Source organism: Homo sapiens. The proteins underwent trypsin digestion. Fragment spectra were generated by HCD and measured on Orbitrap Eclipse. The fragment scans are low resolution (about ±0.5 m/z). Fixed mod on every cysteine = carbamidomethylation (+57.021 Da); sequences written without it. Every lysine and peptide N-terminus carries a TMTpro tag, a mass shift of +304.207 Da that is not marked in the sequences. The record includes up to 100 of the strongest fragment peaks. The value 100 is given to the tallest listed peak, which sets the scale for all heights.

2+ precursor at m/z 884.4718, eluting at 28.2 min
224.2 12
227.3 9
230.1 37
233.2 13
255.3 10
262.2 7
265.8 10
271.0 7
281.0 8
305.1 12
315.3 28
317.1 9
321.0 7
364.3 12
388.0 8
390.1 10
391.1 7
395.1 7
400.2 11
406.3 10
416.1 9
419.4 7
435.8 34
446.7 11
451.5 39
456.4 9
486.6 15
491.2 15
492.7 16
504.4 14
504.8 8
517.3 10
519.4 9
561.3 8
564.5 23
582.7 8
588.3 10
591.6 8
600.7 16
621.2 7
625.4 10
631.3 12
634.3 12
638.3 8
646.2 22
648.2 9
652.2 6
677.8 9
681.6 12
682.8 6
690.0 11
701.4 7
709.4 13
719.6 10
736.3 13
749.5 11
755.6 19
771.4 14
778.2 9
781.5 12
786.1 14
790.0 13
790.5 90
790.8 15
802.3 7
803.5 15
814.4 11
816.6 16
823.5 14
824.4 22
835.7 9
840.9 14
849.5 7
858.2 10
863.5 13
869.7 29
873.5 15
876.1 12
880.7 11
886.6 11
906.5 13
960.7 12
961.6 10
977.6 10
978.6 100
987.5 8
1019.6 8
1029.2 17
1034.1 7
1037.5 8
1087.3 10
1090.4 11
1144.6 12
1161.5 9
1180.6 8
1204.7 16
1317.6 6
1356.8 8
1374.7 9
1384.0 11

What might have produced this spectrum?
NENSNDPELK - probable

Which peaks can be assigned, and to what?
978.6 [b6+]; 790.5 [y4+]; 451.5 [y1+]; 564.5 [y2+]; 1204.7 [b8+]; 863.5 [b5+]; 749.5 [b4+]; 1019.6 [y6+]; 419.4 [b1+]